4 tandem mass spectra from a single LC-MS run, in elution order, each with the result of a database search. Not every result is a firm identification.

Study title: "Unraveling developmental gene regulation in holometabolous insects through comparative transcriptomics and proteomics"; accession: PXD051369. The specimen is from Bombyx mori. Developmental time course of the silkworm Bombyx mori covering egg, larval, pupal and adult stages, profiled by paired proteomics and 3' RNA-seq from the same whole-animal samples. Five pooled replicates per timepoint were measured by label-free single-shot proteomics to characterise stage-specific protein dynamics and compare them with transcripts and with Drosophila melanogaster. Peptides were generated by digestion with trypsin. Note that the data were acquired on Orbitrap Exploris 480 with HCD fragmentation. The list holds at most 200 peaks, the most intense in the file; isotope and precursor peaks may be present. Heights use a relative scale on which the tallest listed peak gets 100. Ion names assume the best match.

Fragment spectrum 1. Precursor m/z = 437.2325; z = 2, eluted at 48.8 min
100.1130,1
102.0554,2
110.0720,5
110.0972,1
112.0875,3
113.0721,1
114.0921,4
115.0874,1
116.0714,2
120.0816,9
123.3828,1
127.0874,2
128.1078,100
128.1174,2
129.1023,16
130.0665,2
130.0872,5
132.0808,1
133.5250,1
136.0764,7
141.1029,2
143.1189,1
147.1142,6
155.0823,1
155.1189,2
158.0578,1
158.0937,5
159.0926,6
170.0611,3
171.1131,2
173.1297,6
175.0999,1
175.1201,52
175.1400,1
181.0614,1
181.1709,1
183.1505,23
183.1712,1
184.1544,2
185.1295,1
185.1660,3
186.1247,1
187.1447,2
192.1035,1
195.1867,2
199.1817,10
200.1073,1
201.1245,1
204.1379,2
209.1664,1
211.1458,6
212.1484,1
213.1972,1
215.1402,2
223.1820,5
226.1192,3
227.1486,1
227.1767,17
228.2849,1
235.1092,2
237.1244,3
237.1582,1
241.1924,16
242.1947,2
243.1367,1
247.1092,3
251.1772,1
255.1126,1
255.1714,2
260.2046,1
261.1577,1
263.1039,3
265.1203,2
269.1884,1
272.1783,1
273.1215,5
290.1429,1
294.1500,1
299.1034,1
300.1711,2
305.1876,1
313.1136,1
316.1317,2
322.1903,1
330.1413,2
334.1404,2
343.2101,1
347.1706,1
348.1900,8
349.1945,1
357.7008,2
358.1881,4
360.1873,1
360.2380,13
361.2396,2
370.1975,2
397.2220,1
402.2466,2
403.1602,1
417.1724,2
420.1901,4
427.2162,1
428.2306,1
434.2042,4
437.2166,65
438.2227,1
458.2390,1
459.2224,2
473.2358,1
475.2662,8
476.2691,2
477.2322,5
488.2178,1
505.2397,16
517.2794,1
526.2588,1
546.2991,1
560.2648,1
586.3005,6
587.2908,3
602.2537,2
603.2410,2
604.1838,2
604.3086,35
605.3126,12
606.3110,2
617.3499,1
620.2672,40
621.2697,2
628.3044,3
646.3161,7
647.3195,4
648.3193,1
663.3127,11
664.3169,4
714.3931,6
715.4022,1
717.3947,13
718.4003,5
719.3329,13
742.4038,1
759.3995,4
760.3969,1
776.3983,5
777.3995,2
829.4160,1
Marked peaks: y1 +K = 147.1142; y2 +N = 261.1577; y3 +S = 348.1900; y4 +E = 477.2322; y5 +W = 663.3127; y6 +L = 776.3983; b2 +PL = 211.1458; b3 +W = 397.2220; y1-H2O = 129.1023; y1-NH3 = 130.0872; y4-H2O = 459.2224; a2 = 183.1505; imm E = 102.0554; imm W = 159.0926; a2+i = 184.1544; b2+i = 212.1484; y3+i = 349.1945; y5+i = 664.3169; y6+i = 777.3995
Candidate peptides:
1) PLWESNK, probability 0.90
Molecular formula: C40H60N10O12
Precursor error: +12.8 ppm
Explained intensity: 14%
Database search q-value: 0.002

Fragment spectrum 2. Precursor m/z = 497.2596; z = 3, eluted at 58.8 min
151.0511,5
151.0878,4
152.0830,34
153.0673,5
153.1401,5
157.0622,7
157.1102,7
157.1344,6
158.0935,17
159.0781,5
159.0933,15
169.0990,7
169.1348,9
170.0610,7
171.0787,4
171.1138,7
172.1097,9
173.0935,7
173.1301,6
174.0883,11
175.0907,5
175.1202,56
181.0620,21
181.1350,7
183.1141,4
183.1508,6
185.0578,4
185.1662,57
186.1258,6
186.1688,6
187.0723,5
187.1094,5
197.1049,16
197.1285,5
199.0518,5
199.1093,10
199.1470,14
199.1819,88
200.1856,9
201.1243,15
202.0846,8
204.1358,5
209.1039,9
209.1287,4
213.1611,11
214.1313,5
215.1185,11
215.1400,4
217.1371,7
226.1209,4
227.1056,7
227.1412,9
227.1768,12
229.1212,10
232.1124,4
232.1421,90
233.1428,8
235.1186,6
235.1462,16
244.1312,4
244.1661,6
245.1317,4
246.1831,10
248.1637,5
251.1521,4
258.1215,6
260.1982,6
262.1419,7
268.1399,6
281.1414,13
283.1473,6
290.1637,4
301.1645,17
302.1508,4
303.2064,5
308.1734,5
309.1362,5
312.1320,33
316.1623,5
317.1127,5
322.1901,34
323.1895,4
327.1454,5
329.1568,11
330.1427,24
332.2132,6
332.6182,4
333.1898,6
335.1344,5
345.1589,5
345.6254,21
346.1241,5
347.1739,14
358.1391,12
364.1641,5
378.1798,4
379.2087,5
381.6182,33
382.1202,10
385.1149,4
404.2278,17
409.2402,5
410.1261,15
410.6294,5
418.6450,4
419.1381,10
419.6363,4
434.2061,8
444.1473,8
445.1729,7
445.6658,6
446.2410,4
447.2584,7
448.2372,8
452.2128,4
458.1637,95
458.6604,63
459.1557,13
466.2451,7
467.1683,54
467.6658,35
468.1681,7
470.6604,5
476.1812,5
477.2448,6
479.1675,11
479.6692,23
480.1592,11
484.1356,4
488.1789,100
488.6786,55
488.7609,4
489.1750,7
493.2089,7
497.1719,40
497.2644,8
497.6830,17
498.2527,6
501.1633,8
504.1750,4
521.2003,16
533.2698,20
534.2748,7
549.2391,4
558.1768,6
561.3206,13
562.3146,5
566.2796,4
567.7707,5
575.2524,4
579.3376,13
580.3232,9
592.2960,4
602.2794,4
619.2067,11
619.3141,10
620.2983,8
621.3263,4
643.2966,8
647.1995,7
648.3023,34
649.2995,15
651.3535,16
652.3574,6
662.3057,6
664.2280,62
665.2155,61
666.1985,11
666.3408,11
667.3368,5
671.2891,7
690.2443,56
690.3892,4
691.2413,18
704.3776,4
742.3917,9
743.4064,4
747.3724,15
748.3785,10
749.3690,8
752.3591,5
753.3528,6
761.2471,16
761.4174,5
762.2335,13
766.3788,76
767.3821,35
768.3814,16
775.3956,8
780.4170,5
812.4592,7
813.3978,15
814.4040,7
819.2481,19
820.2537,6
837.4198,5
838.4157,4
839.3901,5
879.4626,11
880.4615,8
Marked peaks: y1 +R = 175.1202; y2 +G = 232.1421; y3 +T = 333.1898; y4 +A = 404.2278; y5 +E = 533.2698; y6 +D = 648.3023; y7 +V = 747.3724; b2 +HA = 209.1039; b3 +V = 308.1734; b4 +A = 379.2087; b5 +S = 466.2451; b6 +L = 579.3376; b6^2 = 290.1637; b7 +Y = 742.3917; y1-H2O = 157.1102; y1-NH3 = 158.0935; y2-H2O = 214.1313; y2-NH3 = 215.1185; y3-NH3 = 316.1623; b5-H2O = 448.2372; b6-H2O = 561.3206; b12-H2O^2 = 620.2983; y2+i = 233.1428; y5+i = 534.2748; y6+i = 649.2995; y7+i = 748.3785
Candidate peptides:
1) HAVASLYVDEATGR with an M+1 precursor, probability 0.90
Molecular formula: C64H101N19O22
Explained intensity: 15%
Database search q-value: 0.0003

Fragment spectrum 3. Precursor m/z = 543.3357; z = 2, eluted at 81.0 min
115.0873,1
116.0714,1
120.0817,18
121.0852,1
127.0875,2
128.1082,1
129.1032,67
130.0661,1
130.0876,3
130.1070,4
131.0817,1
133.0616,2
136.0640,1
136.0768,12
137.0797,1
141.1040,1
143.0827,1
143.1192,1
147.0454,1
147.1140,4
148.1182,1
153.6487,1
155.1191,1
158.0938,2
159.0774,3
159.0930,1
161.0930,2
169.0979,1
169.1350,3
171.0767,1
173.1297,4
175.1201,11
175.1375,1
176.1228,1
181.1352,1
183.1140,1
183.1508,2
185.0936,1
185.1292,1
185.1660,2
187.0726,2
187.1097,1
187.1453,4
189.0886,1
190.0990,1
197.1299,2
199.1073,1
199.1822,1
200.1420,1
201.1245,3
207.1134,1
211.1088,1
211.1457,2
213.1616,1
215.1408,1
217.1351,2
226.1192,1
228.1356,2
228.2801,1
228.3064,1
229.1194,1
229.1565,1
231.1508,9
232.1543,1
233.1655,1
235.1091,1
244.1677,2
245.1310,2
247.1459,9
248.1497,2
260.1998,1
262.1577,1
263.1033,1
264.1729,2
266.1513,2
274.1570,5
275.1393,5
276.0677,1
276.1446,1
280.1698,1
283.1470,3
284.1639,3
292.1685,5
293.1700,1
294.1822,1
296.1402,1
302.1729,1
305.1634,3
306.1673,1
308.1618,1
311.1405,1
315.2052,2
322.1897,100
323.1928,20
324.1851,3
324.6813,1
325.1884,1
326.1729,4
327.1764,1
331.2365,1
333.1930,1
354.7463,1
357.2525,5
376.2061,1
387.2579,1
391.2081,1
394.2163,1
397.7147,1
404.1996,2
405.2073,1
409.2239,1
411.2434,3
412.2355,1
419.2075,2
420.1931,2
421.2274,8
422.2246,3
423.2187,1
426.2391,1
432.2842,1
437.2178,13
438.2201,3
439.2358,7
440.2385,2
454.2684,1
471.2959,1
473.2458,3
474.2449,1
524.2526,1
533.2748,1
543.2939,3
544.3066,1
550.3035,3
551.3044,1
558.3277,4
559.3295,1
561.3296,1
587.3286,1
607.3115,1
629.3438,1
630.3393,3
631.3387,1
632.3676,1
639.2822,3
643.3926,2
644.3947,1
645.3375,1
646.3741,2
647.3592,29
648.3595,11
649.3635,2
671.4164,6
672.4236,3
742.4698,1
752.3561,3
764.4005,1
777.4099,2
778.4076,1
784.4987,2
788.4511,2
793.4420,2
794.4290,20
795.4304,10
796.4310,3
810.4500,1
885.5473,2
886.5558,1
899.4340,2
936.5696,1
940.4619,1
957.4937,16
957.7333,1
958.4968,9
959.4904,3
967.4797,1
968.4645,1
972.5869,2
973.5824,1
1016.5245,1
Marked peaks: y1 +K = 147.1140; y2 +P = 244.1677; y5 +ADK = 558.3277; y6 +I = 671.4164; y7 +I = 784.4987; y8 +T = 885.5473; y9 +S = 972.5869; b2 +LS = 201.1245; b3 +T = 302.1729; y1-H2O = 129.1032; y1-NH3 = 130.0876; b2-H2O = 183.1140; b3-H2O = 284.1639; a2 = 173.1297; y1-H2O+i = 130.1070; y1+i = 148.1182; y5+i = 559.3295; y6+i = 672.4236; y8+i = 886.5558; y9+i = 973.5824
Candidate peptides:
1) LSTIIADKPK, probability 0.90
Molecular formula: C49H88N12O15
Precursor error: +7.0 ppm
Explained intensity: 19%
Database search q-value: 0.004

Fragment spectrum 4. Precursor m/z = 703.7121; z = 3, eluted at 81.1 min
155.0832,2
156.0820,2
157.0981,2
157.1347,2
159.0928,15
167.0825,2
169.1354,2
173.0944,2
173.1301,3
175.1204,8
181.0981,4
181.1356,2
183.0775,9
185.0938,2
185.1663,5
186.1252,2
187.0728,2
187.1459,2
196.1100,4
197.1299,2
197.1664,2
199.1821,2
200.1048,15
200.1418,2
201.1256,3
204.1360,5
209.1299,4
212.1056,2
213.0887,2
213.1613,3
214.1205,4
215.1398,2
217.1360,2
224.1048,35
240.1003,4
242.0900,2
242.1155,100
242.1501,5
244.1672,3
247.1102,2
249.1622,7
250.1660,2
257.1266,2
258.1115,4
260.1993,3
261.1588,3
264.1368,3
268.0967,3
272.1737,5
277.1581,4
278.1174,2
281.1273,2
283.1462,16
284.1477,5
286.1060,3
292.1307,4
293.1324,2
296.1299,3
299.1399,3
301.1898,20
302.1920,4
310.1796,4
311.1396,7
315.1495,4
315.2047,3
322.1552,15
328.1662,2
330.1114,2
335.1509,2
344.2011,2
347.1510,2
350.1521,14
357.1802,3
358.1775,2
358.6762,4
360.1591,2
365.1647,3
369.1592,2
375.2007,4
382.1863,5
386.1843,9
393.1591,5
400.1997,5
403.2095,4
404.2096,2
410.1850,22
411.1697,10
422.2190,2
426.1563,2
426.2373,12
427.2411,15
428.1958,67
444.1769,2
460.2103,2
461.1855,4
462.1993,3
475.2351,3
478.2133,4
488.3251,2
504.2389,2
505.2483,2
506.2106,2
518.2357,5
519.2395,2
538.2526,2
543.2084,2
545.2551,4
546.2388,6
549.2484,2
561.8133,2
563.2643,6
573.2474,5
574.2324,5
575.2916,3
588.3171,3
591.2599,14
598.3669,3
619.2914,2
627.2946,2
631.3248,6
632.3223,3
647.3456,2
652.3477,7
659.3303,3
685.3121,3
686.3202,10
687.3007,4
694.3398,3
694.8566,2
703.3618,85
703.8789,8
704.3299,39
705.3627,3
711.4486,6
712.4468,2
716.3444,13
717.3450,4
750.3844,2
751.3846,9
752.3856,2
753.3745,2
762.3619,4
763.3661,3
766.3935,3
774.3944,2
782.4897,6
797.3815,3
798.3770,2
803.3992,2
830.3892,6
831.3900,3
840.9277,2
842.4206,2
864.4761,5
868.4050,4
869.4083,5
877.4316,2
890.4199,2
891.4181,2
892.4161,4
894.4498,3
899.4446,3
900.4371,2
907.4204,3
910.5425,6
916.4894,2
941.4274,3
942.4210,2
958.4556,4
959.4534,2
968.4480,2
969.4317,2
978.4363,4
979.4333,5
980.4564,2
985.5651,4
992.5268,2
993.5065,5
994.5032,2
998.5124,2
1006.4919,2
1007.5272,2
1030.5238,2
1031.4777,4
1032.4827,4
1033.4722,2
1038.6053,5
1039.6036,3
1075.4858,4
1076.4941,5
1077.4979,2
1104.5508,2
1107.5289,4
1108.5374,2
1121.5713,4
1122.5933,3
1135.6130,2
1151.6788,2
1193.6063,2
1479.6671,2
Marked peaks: y2 +PK = 244.1672; y4 +NM(ox) = 505.2483; y5 +N = 619.2914; y6 +P = 716.3444; y6^2 = 358.6762; y7 +N = 830.3892; y8 +Q = 958.4556; b5 = 598.3669; b6 +I = 711.4486; b7 +A = 782.4897; b8 +Q = 910.5425; b9 +Q = 1038.6053; b10 +L = 1151.6788; y6-CH4SO = 652.3477; y7-CH4SO = 766.3935; y8-CH4SO = 894.4498; y8-NH3 = 941.4274; y15-NH3^2 = 869.4083; b3-H2O^2 = 169.1354; b6+i = 712.4468; y6+i = 717.3450; y7+i = 831.3900; y8+i = 959.4534; b9+i = 1039.6036
Candidate peptides:
1) KILQDIAQQLQNPNNM(ox)PK, probability 0.80